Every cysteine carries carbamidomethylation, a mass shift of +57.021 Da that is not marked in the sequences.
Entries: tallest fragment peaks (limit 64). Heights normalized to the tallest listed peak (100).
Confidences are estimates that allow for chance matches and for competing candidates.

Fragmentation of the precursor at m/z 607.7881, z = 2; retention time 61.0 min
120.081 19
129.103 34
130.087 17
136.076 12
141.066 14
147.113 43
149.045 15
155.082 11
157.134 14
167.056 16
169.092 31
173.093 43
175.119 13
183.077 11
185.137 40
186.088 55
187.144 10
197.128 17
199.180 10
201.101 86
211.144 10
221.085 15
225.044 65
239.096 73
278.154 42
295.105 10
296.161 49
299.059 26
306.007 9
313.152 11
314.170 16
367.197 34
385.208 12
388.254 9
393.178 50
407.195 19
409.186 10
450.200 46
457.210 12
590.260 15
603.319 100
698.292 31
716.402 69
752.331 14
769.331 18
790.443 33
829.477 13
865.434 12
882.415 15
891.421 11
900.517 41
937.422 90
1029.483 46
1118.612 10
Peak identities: 120.081 is immonium F; 129.103 is y1-18; 130.087 is y1-17; 147.113 is y1; 186.088 is b2; 278.154 is y2; 698.292 is y5; 769.331 is y6; 882.415 is y7; 937.422 is b8; 1029.483 is y8
Top candidate: GQFLAPWDMK and a sodium ion in place of a proton (+21.982 Da), position not fixed by the fragments [0.90]

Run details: The sample analysed here came from Brucella abortus. Experimental condition: strain: 104-M; material: cells. The protease here was trypsin. Spectra were acquired on Q Exactive.